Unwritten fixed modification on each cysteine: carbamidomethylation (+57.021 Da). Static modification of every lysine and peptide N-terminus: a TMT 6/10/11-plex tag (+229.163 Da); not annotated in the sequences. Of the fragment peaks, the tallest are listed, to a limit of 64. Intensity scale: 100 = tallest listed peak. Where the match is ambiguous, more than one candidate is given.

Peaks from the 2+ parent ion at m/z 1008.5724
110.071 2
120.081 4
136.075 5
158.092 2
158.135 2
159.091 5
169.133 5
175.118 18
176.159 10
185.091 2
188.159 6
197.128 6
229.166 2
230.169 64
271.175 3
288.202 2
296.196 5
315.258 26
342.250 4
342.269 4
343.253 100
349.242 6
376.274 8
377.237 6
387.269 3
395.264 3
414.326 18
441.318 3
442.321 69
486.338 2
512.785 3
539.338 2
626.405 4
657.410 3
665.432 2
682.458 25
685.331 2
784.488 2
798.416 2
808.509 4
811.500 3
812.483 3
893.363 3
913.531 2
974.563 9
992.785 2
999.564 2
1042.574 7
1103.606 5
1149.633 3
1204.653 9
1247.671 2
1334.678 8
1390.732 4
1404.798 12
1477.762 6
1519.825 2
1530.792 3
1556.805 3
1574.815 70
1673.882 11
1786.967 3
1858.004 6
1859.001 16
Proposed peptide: LVPSWTEYEPVVVLR (prob. 99%)
Modifications: only the fixed ones | Monoisotopic mass: 2015.1295 Da | Mass error: +0.4 ppm | Explained intensity: 81% | Cleavages seen: 13 of 14 | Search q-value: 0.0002 | From protein: Uncharacterized protein (NEMVEDRAFT_v1g106828, A7S6Z9) | Protein positions: 347-361 | Precursor neutral mass: 2015.130 Da | Residues whose order the peaks leave open: P10-V11
Labelled peaks: y1 +R 175.118; y2 +L 288.202; y3 +V 387.269; y4 +V 486.338; y6 +PV 682.458; y7 +E 811.500; y8 +Y 974.563; y9 +E 1103.606; y10 +T 1204.653; y11 +W 1390.732; y12 +S 1477.762; y13 +P 1574.815; y14 +V 1673.882; b1 +L 343.253; b2 +V 442.321; b4 +PS 626.405; b5 +W 812.483; b6 +T 913.531; b7 +E 1042.574; b9 +YE 1334.678; b11 +PV 1530.792; y1-NH3 158.092; y2-NH3 271.175; y6-NH3 665.432; y13-H2O 1556.805; a1 315.258; a2 414.326; a5 784.488; parent-H2O 2+ 999.564; internal-VP-CO 169.133; internal-PS 185.091; internal-VP 197.128; internal-PVV 296.196; internal-PVVV 395.264; Y immonium 136.075; W immonium 159.091; whole tag 230.169

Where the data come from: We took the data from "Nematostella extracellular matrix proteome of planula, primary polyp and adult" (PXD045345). The sample was taken from Nematostella vectensis. Digestion was done with trypsin. MS/MS acquired on Q Exactive.